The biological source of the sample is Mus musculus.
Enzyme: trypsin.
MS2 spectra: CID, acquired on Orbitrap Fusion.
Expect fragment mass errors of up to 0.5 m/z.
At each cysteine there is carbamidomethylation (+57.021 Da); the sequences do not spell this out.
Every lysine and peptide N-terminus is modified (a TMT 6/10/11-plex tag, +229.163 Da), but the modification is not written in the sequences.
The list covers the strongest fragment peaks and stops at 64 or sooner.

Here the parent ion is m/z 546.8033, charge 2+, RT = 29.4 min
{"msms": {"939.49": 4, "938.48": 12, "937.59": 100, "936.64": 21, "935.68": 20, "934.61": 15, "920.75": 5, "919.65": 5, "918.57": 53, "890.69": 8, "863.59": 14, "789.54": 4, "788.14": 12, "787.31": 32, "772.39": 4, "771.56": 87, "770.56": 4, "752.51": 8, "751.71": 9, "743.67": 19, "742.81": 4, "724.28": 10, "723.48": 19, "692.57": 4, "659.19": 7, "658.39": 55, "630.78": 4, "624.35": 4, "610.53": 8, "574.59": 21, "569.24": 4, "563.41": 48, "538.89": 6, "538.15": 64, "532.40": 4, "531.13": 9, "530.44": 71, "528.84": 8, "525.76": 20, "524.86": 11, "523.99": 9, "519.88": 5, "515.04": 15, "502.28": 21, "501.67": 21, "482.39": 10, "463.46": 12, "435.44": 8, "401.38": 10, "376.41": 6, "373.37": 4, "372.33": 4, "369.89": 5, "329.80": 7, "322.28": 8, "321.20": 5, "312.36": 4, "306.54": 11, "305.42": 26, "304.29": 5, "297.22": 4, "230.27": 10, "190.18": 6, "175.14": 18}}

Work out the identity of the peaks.
* 175.14 = y1
* 322.28 = y2
* 435.44 = y3
* 563.41 = y4
* 692.57 = y5
* 401.38 = b2
* 530.44 = b3
* 658.39 = b4
* 771.56 = b5
* 918.57 = b6
* 304.29 = y2-H2O
* 789.54 = y6-NH3
* 373.37 = a2
* 502.28 = a3
* 538.15 = parent-H2O 2+
* 772.39 = b5 iso1
* 919.65 = b6 iso1

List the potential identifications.
GNEQIFR
Est. probability: 0.98
Could also be: none

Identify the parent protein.
H-2 class I histocompatibility antigen, K-K alpha chain (H2-K1, P04223), residues 90 to 96 (not unique: other genes encoding it, 4).